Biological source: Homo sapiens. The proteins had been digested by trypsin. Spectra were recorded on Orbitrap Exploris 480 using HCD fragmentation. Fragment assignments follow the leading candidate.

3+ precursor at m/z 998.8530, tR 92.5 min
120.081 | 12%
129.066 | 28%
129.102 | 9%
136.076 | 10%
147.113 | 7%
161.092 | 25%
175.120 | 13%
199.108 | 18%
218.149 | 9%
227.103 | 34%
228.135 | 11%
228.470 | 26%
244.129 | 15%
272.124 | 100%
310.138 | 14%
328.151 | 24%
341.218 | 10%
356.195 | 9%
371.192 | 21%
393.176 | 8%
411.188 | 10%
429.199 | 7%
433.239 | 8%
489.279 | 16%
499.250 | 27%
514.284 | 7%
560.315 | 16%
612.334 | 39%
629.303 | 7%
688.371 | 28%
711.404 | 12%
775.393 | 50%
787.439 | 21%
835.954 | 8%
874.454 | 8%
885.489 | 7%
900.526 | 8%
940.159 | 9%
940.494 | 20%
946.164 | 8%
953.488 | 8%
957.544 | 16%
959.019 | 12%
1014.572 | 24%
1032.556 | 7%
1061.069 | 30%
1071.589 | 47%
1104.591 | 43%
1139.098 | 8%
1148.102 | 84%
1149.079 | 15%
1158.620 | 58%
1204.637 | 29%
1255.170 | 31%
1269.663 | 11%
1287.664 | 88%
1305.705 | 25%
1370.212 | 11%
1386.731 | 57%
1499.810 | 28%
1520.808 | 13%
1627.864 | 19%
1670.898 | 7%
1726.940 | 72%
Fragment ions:
* 147.113 = y1 +K
* 218.149 = y2 +A
* 433.239 = y4 +SQ
* 775.393 = y8
* 874.454 = y9 +V
* 1670.898 = y16
* 835.954 = y16++
* 885.489 = y17++ +V
* 959.019 = y18++ +F
* 1032.556 = y19++ +F
* 1061.069 = y20++ +G
* 1104.591 = y21++ +S
* 1148.102 = y22++ +S
* 1204.637 = y23++ +L
* 1255.170 = y24++ +T
* 1370.212 = y26++ +ET
* 946.164 = y27+++ +P
* 129.102 = y1-H2O
* 244.129 = y5-NH3++
* 1139.098 = y22-H2O++
* 228.135 = a3
* 272.124 = internal-PSS
* 310.138 = internal-PET-H2O
* 328.151 = internal-PET
* 371.192 = internal-VPSS
* 429.199 = internal-PETT
* 120.081 = imm F
Top candidate: ASPETTLSSGFFVAVIERVEVPSSASQAK [99%]
Modifications: none; Molecular formula: C132H212N34O45; Calculated mass: 2993.5346 Da; Precursor mass error: +0.9 ppm; Explained intensity: 40%; Cleavages seen: 16 of 28; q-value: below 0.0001; Neutral mass: 2993.537 Da